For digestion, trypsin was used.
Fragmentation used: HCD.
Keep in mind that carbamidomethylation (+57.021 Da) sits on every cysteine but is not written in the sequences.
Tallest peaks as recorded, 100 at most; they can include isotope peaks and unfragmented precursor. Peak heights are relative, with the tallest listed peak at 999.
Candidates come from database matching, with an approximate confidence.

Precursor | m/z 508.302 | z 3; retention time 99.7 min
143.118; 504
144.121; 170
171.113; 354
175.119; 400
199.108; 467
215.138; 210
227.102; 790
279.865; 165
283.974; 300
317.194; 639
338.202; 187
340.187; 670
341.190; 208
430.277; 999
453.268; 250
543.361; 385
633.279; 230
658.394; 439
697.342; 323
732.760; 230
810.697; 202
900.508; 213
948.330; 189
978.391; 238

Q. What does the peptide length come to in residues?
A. It has 14 residues.

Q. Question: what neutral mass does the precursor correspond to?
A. 1521.884 Da, which is the difference m/z − 1.00728 multiplied by 3.

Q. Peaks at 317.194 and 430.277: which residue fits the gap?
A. A residue mass of 113.084, that of leucine or isoleucine (L/I), matches the observed gap of 113.083.

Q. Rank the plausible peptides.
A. GLLPEILEDILAAR
Assignment confidence: near certain

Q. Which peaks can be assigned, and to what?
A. 143.118 (a2); 171.113 (b2); 175.119 (y1); 199.108 (int PE-CO); 227.102 (int PE); 317.194 (y3); 340.187 (int LPE); 341.190 (int LPE isotope); 430.277 (y4); 453.268 (int LLPE); 543.361 (y5); 658.394 (y6); 697.342 (int PEILED); 900.508 (y8)

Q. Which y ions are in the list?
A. y1, y3, y4, y5, y6 and y8.